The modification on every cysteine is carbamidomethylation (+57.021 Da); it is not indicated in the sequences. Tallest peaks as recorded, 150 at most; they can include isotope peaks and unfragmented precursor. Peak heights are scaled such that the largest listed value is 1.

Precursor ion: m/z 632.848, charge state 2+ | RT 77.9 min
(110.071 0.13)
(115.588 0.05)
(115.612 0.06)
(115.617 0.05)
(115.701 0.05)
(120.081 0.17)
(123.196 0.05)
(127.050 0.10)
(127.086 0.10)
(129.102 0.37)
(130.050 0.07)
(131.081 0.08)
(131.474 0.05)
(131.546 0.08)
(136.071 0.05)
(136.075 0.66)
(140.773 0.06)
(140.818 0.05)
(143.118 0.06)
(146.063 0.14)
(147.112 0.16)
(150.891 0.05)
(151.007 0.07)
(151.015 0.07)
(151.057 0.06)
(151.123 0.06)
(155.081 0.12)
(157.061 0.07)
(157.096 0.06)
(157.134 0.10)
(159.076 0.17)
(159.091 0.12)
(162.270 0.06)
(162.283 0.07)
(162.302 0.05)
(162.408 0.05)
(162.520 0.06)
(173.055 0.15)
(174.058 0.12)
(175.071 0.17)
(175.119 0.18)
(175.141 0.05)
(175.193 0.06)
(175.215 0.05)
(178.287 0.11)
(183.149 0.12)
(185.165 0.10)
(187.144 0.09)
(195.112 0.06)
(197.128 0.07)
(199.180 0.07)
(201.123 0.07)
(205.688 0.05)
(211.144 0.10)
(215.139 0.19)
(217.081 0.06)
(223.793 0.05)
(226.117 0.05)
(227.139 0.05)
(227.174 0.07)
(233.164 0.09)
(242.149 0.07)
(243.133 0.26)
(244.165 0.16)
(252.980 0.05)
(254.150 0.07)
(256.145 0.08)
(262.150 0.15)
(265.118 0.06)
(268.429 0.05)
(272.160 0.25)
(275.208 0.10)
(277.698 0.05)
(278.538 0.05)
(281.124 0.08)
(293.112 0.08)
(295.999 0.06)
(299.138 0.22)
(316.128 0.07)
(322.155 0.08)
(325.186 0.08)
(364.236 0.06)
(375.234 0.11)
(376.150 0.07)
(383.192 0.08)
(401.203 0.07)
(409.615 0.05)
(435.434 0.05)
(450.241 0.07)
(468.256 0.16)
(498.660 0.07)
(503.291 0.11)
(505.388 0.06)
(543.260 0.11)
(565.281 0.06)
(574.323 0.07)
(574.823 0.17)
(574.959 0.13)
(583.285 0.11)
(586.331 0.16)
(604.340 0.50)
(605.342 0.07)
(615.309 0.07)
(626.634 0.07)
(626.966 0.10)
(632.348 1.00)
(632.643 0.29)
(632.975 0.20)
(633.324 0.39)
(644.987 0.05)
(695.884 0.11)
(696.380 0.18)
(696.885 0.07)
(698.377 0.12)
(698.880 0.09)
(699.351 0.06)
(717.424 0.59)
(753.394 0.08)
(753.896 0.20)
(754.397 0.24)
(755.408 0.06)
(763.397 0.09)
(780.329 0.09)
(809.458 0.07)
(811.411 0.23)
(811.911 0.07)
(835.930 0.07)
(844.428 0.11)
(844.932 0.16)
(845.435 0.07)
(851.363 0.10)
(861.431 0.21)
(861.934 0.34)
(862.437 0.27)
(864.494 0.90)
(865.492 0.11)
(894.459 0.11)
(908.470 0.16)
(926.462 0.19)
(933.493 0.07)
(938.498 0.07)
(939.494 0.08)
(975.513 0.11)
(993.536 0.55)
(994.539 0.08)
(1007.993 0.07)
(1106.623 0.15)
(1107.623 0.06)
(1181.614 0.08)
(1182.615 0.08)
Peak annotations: imm. F at 120.08, a2 at 131.08, b2 at 159.08, y1 at 175.12, a3 at 244.17, b3-H2O at 254.15, y2 at 262.15, b3 at 272.16, y3 at 375.23, b4-H2O at 383.19, b4 at 401.20, y4 at 503.29, y5-H2O at 586.33, y5 at 604.34, y5 isotope at 605.34, y6 at 717.42, y7 at 864.49, y7 isotope at 865.49, y8 at 993.54, y8 isotope at 994.54, y9 at 1106.62, y9 isotope at 1107.62
Match: SALEFLTQLSR
Assignment confidence: 0.99
Share of listed intensity explained: 25%
Species: Homo sapiens
Precursor neutral mass: 1263.681 Da
Residues the ladder does not order: S1-A2

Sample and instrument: The sample material stems from Homo sapiens. The study asks how the lysosomal protein TMEM55B coordinates cellular responses to oxidative stress. GFP-tagged TMEM55B (wild type or the PPXY-motif mutant P66A) was immunoprecipitated from U2OS cells treated with or without sodium arsenite, and the interactors and ubiquitination sites of TMEM55B were identified by mass spectrometry. The sample: strain: U2OS; material: cells; genotype: overexpression of TMEM55B-GFP; extract: GFP immunoprecipitation, gel bands. The digest was prepared with trypsin. Mass spectrometer: Orbitrap Fusion Lumos. Fragmentation method: HCD.